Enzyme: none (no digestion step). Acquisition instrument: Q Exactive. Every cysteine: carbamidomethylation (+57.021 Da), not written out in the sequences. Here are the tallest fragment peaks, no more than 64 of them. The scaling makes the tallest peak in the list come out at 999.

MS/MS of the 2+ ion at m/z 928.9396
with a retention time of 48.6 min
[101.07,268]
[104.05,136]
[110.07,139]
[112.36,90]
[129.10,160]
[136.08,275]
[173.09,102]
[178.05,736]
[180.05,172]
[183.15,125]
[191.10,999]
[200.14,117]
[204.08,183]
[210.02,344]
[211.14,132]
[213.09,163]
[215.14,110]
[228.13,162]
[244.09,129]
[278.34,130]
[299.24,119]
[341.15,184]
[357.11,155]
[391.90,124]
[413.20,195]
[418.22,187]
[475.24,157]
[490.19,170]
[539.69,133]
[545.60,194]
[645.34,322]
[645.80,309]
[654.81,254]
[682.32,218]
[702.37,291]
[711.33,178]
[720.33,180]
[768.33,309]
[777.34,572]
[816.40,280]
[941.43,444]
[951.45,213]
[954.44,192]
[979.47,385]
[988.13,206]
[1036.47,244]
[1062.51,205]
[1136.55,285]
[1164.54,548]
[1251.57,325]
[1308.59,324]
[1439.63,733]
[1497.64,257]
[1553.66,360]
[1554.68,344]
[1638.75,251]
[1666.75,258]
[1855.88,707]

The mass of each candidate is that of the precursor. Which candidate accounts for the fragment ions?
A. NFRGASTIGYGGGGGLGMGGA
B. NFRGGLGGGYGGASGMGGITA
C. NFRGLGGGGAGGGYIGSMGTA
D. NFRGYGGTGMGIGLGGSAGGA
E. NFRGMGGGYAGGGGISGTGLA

B

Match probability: 0.99
Marked peaks: 104.05: imm M; 136.08: imm Y; 173.09: y2-H2O; 191.10: y2; 215.14: internal-IT; 228.13: internal-GGL; 418.22: b3; 475.24: b4; 645.34: b6; 645.80: b15-H2O 2+; 654.81: b15 2+; 702.37: b7; 711.33: b16-H2O 2+; 720.33: b16 2+; 768.33: b18-H2O 2+; 777.34: b18 2+; 816.40: b9; 979.47: b10; 1036.47: b11; 1136.55: a13; 1164.54: b13; 1251.57: b14; 1308.59: b15; 1439.63: b16; 1553.66: b18; 1666.75: b19